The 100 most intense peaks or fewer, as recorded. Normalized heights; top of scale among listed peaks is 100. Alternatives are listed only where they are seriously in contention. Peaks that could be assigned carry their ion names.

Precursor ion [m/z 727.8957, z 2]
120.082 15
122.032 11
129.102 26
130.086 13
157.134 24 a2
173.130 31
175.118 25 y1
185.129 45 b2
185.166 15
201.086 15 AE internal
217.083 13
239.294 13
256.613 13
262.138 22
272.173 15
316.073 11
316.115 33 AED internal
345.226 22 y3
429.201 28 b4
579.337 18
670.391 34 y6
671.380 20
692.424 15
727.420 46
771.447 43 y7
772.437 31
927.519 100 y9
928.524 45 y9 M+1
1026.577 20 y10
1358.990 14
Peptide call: IAEDVGVTPIDAVR
Certainty: near certain
Mods: none
Molecular formula: C63H107N17O22
Precursor mass error: -0.6 ppm
Intensity explained: 56%
Cleavages seen: 7 of 13
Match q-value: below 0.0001

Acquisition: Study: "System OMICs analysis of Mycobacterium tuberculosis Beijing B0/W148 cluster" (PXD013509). The sample material stems from Mycobacterium tuberculosis. Experimental condition: material: cells; medium: Middlebrook 7H9 with OADC; extract: whole-cell lysate, in-gel trypsin digest. Digestion of the proteins employed trypsin. Measured on Q Exactive.